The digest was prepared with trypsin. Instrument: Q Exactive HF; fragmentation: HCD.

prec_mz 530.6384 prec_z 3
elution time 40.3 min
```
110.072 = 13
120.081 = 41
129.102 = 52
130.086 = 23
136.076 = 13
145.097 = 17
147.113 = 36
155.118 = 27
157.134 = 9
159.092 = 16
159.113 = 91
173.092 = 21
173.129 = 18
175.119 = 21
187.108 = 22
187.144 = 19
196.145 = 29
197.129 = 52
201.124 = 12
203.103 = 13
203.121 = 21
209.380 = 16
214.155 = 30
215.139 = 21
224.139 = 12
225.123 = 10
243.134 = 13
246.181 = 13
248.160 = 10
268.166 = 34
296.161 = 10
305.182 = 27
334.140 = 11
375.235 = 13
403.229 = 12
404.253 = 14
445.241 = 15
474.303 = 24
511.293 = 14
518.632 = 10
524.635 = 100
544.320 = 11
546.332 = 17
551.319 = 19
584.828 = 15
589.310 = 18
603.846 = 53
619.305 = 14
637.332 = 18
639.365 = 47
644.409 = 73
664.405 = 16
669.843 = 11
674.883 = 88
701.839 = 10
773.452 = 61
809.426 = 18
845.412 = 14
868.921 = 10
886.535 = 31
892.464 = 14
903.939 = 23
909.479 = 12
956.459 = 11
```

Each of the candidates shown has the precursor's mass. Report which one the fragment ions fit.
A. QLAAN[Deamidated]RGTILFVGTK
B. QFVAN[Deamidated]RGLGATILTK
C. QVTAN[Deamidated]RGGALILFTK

A. Matched b and y fragment ions: 10 for A, 2 for B and 2 for C.

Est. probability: 0.98
Fragment matches:
mz,ion
120.081,imm(F)
129.102,y1-H2O+
130.086,y1-NH3+
147.113,y1+
214.155,a2+
224.139,b2-H2O+
225.123,b2-NH3+
248.160,y2+
296.161,b3-NH3+
305.182,y3+
404.253,y4+
511.293,b10-H2O++
524.635,precursor-H2O+++
546.332,y10++
551.319,y5+
584.828,b11-H2O++
603.846,y11++
639.365,y12++
664.405,y6+
674.883,y13++
909.479,b9-NH3+